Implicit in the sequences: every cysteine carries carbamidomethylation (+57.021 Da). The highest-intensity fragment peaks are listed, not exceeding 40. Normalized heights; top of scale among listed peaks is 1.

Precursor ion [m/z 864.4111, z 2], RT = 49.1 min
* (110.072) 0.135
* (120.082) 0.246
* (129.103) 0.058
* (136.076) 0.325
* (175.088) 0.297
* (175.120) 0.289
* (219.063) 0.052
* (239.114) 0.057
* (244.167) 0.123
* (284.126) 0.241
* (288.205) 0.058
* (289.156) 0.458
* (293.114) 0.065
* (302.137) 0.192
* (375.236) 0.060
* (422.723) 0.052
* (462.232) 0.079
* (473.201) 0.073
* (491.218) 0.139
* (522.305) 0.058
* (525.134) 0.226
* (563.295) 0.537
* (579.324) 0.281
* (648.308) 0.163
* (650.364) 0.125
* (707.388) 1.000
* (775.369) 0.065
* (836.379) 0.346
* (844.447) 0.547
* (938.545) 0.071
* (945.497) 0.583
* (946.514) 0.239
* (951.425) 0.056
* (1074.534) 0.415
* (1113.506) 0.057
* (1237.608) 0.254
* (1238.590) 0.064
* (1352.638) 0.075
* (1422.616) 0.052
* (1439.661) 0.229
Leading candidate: [Acetyl]-FVSDYETHGAGFSIR
Posterior probability: 0.99
Formula: C78H110N20O25; Monoisotopic mass: 1726.7951 Da; Share of listed intensity explained: 71%; Bonds covered: 13 of 14; Protein: Neuropilin-1 (NRP1, O14786); Protein positions: 123-137; Stretches of unproven order: F1-V2
Assignments: {"y7": 707.39, "y9": 945.50, "y8": 844.45, "b2": 289.16, "y10": 1074.53, "Imm-Y": 136.08, "y1": 175.12, "y5": 579.32, "y11": 1237.61, "Imm-F": 120.08, "int(VSD-H2O)": 284.13, "y13": 1439.66, "int(VSD)": 302.14, "b4": 491.22, "Imm-H": 110.07, "y6": 650.36, "y12": 1352.64, "b4-H2O": 473.20, "int(YE)": 293.11, "y3": 375.24, "y4": 522.31, "y2": 288.21, "int(TH)": 239.11, "b13-H2O": 1422.62, "y8++": 422.72}

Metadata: Organism: Homo sapiens. Digestion was done with trypsin. Fragmentation used: HCD.